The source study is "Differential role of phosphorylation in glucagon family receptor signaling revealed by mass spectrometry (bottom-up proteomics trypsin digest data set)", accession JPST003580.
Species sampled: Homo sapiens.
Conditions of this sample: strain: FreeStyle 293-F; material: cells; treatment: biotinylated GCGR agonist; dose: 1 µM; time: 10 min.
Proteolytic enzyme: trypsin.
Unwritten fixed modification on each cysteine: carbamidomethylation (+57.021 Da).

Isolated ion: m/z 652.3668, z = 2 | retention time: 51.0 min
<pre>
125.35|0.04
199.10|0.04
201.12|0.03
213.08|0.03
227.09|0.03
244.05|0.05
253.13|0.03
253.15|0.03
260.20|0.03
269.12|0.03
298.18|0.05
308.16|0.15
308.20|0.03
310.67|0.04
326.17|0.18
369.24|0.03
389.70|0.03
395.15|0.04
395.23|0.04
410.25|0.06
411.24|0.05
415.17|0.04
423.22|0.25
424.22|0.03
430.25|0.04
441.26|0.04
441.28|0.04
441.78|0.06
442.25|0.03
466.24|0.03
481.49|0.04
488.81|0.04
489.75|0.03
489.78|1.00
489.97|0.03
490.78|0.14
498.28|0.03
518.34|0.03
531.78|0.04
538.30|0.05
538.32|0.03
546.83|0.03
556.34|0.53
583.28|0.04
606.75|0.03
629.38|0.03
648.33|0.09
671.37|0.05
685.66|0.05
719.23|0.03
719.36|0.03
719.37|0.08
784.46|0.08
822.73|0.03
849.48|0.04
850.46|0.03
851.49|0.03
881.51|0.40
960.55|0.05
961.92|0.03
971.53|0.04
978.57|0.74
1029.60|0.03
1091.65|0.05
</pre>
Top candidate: DPLPPLDPQAIK
Posterior probability: 0.99
Alternative assignments: nothing close
Mass error: +0.5 ppm
Matched intensity: 68%
Cleavages seen: 7 of 11
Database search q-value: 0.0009
Taxon: Homo sapiens
Residues the ladder does not order: D1-P2, P8-A10, I11-K12
Assignments: 260.20 -> y2, 556.34 -> y5, 671.37 -> y6, 784.46 -> y7, 881.51 -> y8, 441.26 -> y8(2+), 978.57 -> y9, 489.78 -> y9(2+), 1091.65 -> y10, 213.08 -> b2, 326.17 -> b3, 423.22 -> b4, 441.28 -> y4-H2O, 960.55 -> y9-H2O, 308.16 -> b3-H2O, 298.18 -> a3, 395.23 -> a4, 308.20 -> int. PLP, 648.33 -> int. PPLDPQ